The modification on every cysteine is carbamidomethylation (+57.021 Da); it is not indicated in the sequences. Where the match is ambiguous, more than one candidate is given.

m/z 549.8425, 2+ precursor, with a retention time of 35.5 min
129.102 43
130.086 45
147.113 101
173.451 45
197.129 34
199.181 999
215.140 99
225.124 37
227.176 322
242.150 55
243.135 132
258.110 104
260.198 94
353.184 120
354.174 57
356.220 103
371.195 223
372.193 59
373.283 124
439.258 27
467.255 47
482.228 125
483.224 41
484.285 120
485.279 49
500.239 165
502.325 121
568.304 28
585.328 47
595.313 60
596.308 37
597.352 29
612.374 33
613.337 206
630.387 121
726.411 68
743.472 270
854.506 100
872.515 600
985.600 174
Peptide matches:
#1 LLELQELLK (prob. 98%)
Mods: none
Formula: C51H91N11O15
Mass error: +0.8 ppm
Backbone bonds with an ion: 8 of 8
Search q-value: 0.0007
From protein: arsenite-transporting ATPase (HMPREF0397_1651, D5REL6)
Location: 195-203
Neutral mass: 1097.670 Da
Residues the ladder does not order: none
Explained peaks: 129.102 y1-H2O; 130.086 y1-NH3; 147.113 y1; 199.181 a2; 215.140 internal LE-CO; 225.124 internal LE-H2O; 227.176 b2; 242.150 internal LQ; 243.135 internal LE; 258.110 internal QE; 260.198 y2; 353.184 internal ELQ-H2O; 356.220 b3; 371.195 internal ELQ; 373.283 y3; 500.239 internal ELQE; 502.325 y4; 612.374 y5-H2O; 630.387 y5; 726.411 b6; 743.472 y6; 854.506 y7-H2O; 872.515 y7; 985.600 y8

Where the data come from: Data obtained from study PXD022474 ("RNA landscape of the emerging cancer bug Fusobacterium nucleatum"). Sample origin: Fusobacterium nucleatum subsp. nucleatum ATCC 23726. Digest: trypsin. Instrument used: Orbitrap Fusion. Fragmentation used: HCD.